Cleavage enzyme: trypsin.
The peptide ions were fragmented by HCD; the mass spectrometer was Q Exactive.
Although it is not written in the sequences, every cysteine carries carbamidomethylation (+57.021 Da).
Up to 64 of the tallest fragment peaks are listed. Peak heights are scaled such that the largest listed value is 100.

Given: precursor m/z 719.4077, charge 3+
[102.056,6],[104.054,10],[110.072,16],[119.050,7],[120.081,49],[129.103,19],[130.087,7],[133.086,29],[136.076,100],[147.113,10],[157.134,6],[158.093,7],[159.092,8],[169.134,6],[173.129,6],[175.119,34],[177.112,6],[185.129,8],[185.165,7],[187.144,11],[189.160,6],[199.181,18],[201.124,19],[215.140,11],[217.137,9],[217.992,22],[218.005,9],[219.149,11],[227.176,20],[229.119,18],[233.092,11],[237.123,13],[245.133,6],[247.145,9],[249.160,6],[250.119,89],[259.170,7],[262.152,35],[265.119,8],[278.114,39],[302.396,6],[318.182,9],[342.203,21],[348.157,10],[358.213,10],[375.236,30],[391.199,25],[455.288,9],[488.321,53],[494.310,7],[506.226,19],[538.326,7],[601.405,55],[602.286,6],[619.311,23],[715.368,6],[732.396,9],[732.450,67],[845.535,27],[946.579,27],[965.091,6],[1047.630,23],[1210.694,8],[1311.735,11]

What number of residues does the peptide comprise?
The peptide has 18 residues.

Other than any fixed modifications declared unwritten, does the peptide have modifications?
No, none to report.

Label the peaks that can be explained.
y1 = 175.119, y2 = 262.152, y3 = 375.236, y4 = 488.321, y5 = 601.405, y6 = 732.450, y7 = 845.535, y8 = 946.579, y9 = 1047.630, y10 = 1210.694, y11 = 1311.735, b2 = 278.114, b3 = 391.199, b4 = 506.226, b5 = 619.311, b6 = 732.396, y1-NH3 = 158.093, y3-NH3 = 358.213, b5-NH3 = 602.286, b6-NH3 = 715.368, a2 = 250.119, internal LS-CO = 173.129, internal IT-CO = 187.144, internal LI-CO = 199.181, internal LS = 201.124, internal IT = 215.140, internal LM-CO = 217.137, internal LI = 227.176, internal LD = 229.119, internal TY-CO = 237.123, internal LM = 245.133, internal TY = 265.119, internal LDL = 342.203, internal LDLI = 455.288, imm(M) = 104.054, imm(Y) = 136.076

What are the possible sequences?
NYLDLIITYTTLMILLSR
Probability: 99%
Could also be: none

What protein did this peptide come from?
Nck-associated protein 1 (NCKAP1, Q9Y2A7), residues 132 to 149.

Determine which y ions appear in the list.
y1, y2, y3, y4, y5, y6, y7, y8, y9, y10 and y11.

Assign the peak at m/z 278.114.
At m/z 278.114 the ion is b2, which denotes the first 2 residues (NY), charge 1+.

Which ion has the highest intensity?
Peak at m/z 136.076, assigned imm(Y): the immonium ion of tyrosine.